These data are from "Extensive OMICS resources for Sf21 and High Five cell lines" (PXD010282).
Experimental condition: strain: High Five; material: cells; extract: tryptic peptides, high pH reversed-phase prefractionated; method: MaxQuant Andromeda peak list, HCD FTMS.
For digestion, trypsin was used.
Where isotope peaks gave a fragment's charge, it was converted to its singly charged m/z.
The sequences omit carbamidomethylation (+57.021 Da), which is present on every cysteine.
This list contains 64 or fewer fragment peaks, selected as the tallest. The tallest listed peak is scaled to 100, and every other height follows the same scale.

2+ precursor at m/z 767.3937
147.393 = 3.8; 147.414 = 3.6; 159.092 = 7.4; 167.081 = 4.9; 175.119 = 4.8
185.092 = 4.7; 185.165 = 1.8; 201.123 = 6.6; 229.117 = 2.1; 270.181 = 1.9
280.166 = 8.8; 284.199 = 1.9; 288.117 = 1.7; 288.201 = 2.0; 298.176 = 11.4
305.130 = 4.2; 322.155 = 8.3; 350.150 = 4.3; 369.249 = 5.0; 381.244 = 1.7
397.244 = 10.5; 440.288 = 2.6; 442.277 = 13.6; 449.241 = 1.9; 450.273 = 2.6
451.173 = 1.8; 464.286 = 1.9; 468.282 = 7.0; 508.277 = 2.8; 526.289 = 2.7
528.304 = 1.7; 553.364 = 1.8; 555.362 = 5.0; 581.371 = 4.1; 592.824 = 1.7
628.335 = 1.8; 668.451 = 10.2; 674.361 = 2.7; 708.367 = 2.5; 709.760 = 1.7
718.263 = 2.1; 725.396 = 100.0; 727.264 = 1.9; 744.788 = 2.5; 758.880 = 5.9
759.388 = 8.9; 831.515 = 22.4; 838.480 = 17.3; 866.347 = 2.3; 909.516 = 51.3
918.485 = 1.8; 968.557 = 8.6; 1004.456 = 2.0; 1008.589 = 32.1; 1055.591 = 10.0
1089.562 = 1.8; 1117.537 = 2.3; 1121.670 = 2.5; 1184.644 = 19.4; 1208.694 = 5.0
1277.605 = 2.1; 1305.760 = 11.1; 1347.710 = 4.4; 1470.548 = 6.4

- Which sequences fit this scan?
  WYESHYLLPLGR [0.99]

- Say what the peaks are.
  175.119  y1
442.277  y4
555.362  y5
668.451  y6
831.515  y7
968.557  y8
1055.591  y9
528.304  y9^2
1184.644  y10
592.824  y10^2
1347.710  y11
674.361  y11^2
350.150  b2
866.347  b6
322.155  a2
758.880  prec-NH3^2
159.092  imm(W)
759.388  prec-NH3^2 iso1

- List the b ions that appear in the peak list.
  b2 and b6.